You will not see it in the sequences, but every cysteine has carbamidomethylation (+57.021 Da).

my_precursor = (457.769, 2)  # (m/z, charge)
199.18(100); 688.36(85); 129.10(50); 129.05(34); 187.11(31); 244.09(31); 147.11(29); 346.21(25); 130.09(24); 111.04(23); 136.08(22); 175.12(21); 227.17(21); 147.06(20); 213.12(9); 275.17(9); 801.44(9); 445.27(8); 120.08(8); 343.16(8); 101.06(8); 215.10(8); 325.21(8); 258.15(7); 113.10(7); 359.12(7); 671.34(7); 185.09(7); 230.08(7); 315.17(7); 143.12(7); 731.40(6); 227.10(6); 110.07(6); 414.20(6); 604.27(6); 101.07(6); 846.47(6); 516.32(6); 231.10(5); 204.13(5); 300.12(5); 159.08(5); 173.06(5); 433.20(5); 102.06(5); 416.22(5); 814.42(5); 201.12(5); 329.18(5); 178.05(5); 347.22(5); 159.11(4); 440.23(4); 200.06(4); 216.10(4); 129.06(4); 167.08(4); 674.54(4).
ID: LINEVAQK
Probability correct: 0.99
Modified residues: none; Elemental formula: C40H71N11O13; Theoretical neutral mass: 913.5233 Da; Explained intensity: 55%; Observed mass: 913.523 Da; Residues whose order the peaks leave open: N3-E4
Fragment matches: [(101.07, "Q immonium"), (102.06, "E immonium"), (129.10, "y1-H2O"), (130.09, "y1-NH3"), (147.11, "y1"), (199.18, "a2"), (216.10, "int. NE-CO"), (227.17, "b2"), (244.09, "int. NE"), (258.15, "y2-NH3"), (275.17, "y2"), (329.18, "y3-NH3"), (343.16, "int. NEV"), (346.21, "y3"), (414.20, "int. NEVA"), (445.27, "y4"), (688.36, "y6"), (801.44, "y7")]

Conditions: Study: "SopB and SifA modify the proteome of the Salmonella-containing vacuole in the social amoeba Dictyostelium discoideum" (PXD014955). The study covers Dictyostelium discoideum and Salmonella enterica subsp. enterica serovar Typhimurium str. 14028S. The study asks how the Salmonella Typhimurium effectors SopB and SifA remodel the Salmonella-containing vacuole in the amoeba Dictyostelium discoideum. Fractions enriched in the vacuoles were isolated from amoebae infected with wild-type, sopB or sifA bacteria and analysed by gel-fractionated shotgun proteomics. The sample: fraction: gel slice 4. Cleavage enzyme: trypsin. Instrument: Q Exactive; fragmentation: HCD.